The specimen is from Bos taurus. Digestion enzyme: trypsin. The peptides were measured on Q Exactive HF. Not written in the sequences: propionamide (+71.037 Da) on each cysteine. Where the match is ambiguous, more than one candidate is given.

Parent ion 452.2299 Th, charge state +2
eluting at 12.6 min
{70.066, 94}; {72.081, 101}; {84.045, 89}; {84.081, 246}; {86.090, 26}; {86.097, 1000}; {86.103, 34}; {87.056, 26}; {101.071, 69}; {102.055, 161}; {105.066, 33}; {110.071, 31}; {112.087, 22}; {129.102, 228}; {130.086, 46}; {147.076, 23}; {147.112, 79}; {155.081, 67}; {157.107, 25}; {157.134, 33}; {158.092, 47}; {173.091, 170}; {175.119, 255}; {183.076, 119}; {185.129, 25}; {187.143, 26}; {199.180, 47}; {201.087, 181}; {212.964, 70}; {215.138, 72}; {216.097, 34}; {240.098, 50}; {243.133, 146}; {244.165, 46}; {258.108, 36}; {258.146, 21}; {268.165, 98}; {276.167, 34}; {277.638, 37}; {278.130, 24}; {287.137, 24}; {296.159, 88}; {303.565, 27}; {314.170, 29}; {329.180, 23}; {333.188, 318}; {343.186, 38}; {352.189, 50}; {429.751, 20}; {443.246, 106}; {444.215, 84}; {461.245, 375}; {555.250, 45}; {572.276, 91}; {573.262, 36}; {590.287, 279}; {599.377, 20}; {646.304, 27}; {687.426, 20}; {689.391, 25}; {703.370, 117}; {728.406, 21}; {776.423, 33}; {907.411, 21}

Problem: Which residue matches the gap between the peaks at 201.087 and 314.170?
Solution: The gap equals 113.083 and corresponds to leucine or isoleucine (L/I), which has a residue mass of 113.084.

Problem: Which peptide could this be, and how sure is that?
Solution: EALEQGTR, confident

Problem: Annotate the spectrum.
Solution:
m/z 84.045: E-H2O immonium
m/z 86.097: L/I immonium
m/z 101.071: Q immonium
m/z 102.055: a1+
m/z 112.087: R-NH3 immonium
m/z 157.107: y1-H2O+
m/z 157.134: int AL-CO
m/z 158.092: y1-NH3+
m/z 173.091: a2+
m/z 175.119: y1+
m/z 183.076: b2-H2O+
m/z 185.129: int AL
m/z 201.087: b2+
m/z 215.138: int LE-CO
m/z 240.098: int EQ-H2O
m/z 243.133: int LE
m/z 258.108: int EQ
m/z 276.167: y2+
m/z 287.137: y5-NH3++
m/z 296.159: b3-H2O+
m/z 314.170: b3+
m/z 333.188: y3+
m/z 343.186: y6-H2O++
m/z 352.189: y6++
m/z 444.215: y4-NH3+
m/z 461.245: y4+
m/z 572.276: y5-H2O+
m/z 573.262: y5-NH3+
m/z 590.287: y5+
m/z 703.370: y6+

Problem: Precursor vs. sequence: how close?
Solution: The theoretical m/z is 452.2302, which gives an error of -0.6 ppm.